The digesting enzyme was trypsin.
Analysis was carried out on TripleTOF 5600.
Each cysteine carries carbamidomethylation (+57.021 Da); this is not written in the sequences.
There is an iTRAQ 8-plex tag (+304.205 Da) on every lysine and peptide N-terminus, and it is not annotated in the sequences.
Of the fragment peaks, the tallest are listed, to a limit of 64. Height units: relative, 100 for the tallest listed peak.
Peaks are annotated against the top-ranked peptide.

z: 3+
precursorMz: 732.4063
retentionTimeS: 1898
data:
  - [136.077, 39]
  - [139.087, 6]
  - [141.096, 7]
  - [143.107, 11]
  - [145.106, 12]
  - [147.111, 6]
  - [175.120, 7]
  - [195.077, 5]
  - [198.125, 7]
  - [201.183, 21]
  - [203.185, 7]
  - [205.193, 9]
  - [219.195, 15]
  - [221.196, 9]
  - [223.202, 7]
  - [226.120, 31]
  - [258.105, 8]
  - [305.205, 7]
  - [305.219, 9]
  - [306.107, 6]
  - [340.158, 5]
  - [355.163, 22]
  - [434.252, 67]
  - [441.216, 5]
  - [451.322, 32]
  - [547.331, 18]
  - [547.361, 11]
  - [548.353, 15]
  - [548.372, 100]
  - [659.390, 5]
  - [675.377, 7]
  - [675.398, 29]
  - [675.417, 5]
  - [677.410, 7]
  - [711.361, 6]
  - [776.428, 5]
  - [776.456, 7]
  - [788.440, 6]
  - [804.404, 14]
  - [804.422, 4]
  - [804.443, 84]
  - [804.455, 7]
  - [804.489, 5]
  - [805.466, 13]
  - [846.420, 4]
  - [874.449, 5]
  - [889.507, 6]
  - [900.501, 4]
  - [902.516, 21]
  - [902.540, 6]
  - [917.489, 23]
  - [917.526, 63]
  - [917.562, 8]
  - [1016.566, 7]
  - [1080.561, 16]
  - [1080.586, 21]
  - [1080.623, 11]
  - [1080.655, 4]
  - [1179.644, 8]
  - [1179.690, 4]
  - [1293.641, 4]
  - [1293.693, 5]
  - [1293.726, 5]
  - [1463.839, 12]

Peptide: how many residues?
The peptide is 13 residues long.

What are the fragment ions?
| m/z | ion |
|---|---|
| 451.322 | y1 |
| 548.372 | y2 |
| 677.410 | y3 |
| 805.466 | y4 |
| 902.516 | y5 |
| 1016.566 | y6 |
| 434.252 | b1 |
| 547.331 | b2 |
| 675.398 | b3 |
| 804.443 | b4 |
| 917.526 | b5 |
| 1080.586 | b6 |
| 1179.644 | b7 |
| 1293.693 | b8 |
| 659.390 | y3-18 |
| 788.440 | y4-17 |
| 900.501 | b5-17 |
| 198.125 | internal PQ-28 |
| 226.120 | internal PQ |
| 258.105 | internal QE |
| 340.158 | internal NPQ |
| 355.163 | internal PQE |
| 136.077 | imm(Y) |

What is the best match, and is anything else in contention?
EIQELYVNPQEPK [99%]

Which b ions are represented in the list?
b1, b2, b3, b4, b5, b6, b7 and b8.